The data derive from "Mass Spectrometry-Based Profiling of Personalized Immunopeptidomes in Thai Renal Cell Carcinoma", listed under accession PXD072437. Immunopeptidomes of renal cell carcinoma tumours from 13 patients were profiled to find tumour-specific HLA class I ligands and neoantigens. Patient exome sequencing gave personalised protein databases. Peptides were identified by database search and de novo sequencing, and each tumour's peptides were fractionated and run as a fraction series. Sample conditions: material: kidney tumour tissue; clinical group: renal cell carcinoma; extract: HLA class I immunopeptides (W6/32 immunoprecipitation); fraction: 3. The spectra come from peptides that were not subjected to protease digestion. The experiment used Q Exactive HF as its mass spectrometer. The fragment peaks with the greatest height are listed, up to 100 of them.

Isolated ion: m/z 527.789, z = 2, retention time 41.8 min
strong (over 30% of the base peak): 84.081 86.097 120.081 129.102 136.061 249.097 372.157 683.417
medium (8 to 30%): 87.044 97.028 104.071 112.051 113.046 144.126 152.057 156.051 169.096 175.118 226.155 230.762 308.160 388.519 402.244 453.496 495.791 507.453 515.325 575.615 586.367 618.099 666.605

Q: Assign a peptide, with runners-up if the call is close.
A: (-17.03)-QLM(+15.99)PALVQR
Estimated confidence: 99%

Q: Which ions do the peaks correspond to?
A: imm. L/I (86.097), y1 (175.118), b3-CH4SO (308.160), b3 (372.157), y3 (402.244), precursor-CH4SO^2 (495.791), y4 (515.325), y5 (586.367), y6 (683.417)

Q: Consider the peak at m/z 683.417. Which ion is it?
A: The signal at m/z 683.417 corresponds to y6, namely the last 6 residues (PALVQR), charge 1+.

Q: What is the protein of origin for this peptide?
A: Mitochondrial import inner membrane translocase subunit Tim10 B (TIMM10B, Q9Y5J6), residues 69 to 77.

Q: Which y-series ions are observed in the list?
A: y1, y3, y4, y5 and y6.

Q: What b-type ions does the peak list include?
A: b3.